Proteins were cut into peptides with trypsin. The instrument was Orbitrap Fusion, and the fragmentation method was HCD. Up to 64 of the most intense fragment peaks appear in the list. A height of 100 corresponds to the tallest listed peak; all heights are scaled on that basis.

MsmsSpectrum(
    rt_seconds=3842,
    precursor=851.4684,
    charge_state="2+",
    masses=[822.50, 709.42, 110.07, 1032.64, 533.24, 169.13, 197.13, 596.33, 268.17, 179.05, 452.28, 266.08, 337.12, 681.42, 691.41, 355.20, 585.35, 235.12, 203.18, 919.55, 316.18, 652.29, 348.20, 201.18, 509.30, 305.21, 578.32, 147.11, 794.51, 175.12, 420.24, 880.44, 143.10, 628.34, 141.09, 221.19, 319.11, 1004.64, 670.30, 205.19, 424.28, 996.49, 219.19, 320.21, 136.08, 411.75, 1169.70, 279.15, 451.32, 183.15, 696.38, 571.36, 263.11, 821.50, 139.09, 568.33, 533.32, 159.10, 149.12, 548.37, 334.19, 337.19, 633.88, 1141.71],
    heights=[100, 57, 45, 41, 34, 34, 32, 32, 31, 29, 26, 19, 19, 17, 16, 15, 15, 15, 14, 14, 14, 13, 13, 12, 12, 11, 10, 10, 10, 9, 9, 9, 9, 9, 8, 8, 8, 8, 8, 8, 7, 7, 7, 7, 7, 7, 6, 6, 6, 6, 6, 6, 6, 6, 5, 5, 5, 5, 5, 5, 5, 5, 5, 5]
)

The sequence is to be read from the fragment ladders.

With m/z 851.4684 and charge 2+, the precursor has a neutral mass of 1700.922 Da.

For the y series, read from the C-terminus and start from water plus a proton (19.018):
y1 179.05: +160.03 = C(+57.02)
y2 266.08: +87.03 = S
y3 337.12: +71.04 = A
y5 533.24: +196.12 = a gap that may be P + V (this step gives no order)
y6 670.30: +137.06 = H
y8 880.44: +210.14 = a gap that may be L/I + P (this step gives no order)
Step from the last y ion to MH+: 821.49 = a gap that this step does not resolve

Start at 1.007 (a proton) and follow the b series from the N-terminus:
b1 452.28: +451.27 = F with the terminal +304.21
b2 509.30: +57.02 = G
b3 596.33: +87.03 = S
b4 709.42: +113.09 = L/I
b5 822.50: +113.08 = L/I
b6 919.55: +97.05 = P
b7 1032.64: +113.09 = L/I
b8 1169.70: +137.06 = H

Partial sequence: [+304.2054]-FGSLLPLH<gap 196.12>ASC[+57.0215]. Leu and Ile weigh the same, so both are written L.

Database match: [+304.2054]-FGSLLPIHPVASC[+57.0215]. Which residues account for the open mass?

196.12: PV, 196.121 by calculation
Calculated mass 1700.923 Da; observed 1700.922 Da.

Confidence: 99%
Identified fragments: immonium H at 110.07, internal-PV-CO at 169.13, y1 at 179.05, internal-PV at 197.13, internal-HP at 235.12, y2 at 266.08, internal-PVA at 268.17, y3-H2O at 319.11, internal-HPV at 334.19, y3 at 337.12, internal-PIH at 348.20, internal-PVAS at 355.20, a1 at 424.28, b1 at 452.28, b2 at 509.30, y5 at 533.24, a3 at 568.33, b3-H2O at 578.32, b8++ at 585.35, b3 at 596.33, b9++ at 633.88, y6-H2O at 652.29, y6 at 670.30, a4 at 681.42, b4-H2O at 691.41, b4 at 709.42, a5 at 794.51, b5 at 822.50, y8 at 880.44, b6 at 919.55, a7 at 1004.64, b7 at 1032.64, a8 at 1141.71, b8 at 1169.70